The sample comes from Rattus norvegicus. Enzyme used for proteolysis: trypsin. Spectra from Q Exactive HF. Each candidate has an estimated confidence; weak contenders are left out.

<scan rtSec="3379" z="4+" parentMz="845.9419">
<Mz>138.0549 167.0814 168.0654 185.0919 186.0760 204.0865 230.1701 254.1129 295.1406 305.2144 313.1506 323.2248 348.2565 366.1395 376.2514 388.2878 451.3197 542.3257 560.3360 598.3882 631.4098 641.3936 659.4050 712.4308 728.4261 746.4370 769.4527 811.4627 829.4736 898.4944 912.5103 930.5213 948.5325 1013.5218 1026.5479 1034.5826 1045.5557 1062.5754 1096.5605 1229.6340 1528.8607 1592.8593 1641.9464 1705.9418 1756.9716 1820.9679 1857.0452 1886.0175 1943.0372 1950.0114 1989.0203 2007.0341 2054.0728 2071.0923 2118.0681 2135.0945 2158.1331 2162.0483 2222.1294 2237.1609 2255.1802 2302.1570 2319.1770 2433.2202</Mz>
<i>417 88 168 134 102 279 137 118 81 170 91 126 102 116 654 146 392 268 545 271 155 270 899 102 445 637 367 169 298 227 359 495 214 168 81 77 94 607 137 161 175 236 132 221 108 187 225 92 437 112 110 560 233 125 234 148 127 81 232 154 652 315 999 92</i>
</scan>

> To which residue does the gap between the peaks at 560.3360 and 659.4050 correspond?
The gap comes to 99.0690. The residue that fits is valine (V), residue mass 99.0684.

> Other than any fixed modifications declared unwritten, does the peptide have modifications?
Yes. Modification list: a TMTpro tag on the N-terminus, a TMTpro tag on K16, oxidation on M17 and a TMTpro tag on K23.

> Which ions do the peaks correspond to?
451.3197	y1
598.3882	y2
712.4308	y3
769.4527	y4
898.4944	y5
1013.5218	y6
1592.8593	y8
1705.9418	y9
1820.9679	y10
1950.0114	y11
2007.0341	y12
2135.0945	y13
2222.1294	y14
2319.1770	y15
2433.2202	y16
376.2514	b1
560.3360	b3
659.4050	b4
746.4370	b5
948.5325	b7
1062.5754	b8
1096.5605	y7-CH4SO
1528.8607	y8-CH4SO
1641.9464	y9-CH4SO
1756.9716	y10-CH4SO
1886.0175	y11-CH4SO
1943.0372	y12-CH4SO
1989.0203	y12-H2O
2071.0923	y13-CH4SO
2118.0681	y13-NH3
2158.1331	y14-CH4SO
2255.1802	y15-CH4SO
2302.1570	y15-NH3
542.3257	b3-H2O
641.3936	b4-H2O
728.4261	b5-H2O
829.4736	b6-H2O
930.5213	b7-H2O
1045.5557	b8-NH3
1229.6340	b10-NH3
348.2565	a1
631.4098	a4
1034.5826	a8
167.0814	int PS-H2O
185.0919	int PS
295.1406	int TNP-H2O
313.1506	int TNP
305.2144	tag ion

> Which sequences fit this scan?
(tmtpro)-APSVSTTNPSQGEDLK(tmtpro)M(ox)DEGNFK(tmtpro)
Certainty: 0.99

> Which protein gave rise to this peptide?
Neural cell adhesion molecule 1 (Ncam1, A0A8I6ACD2), residues 1011 to 1033.

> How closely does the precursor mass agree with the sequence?
Calculation gives m/z 845.9420, hence an error of -0.1 ppm.

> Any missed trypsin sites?
1; cleavage was missed after K16.